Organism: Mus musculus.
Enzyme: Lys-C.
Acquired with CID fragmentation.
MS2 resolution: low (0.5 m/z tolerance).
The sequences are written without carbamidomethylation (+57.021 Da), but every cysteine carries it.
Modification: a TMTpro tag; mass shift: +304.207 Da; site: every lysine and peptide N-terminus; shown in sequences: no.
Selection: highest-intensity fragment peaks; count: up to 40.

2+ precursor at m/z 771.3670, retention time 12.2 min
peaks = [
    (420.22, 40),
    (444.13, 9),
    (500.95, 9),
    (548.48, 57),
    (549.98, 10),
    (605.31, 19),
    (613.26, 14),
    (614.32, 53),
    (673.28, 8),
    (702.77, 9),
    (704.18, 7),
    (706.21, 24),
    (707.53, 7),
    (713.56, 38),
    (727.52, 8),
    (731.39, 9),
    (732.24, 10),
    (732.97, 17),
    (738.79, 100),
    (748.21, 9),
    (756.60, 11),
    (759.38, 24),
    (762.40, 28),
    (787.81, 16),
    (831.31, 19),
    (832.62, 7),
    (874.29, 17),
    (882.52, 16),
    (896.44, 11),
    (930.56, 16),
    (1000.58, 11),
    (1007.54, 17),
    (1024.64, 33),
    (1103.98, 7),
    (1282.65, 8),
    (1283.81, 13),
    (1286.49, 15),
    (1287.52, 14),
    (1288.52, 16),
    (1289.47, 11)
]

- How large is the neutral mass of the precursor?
  It is 1540.719 Da, since (m/z − 1.00728) × 2 gives that value.

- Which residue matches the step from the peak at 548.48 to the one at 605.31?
  Here the gap is 56.83, a match for glycine (G) with its residue mass of 57.02.

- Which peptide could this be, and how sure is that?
  DQGPEVGVS(ph)NR
Reliability: 0.99

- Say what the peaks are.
  b1 (420.22), b2 (548.48), b3 (605.31), y6-H3PO4 (613.26), prec-H2O(2+) (762.40), b5 (831.31), y9-H3PO4 (896.44), b6 (930.56), y10-H3PO4 (1024.64)

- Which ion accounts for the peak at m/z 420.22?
  Ion b1 is the peak at m/z 420.22: the first residue (D), charge 1+.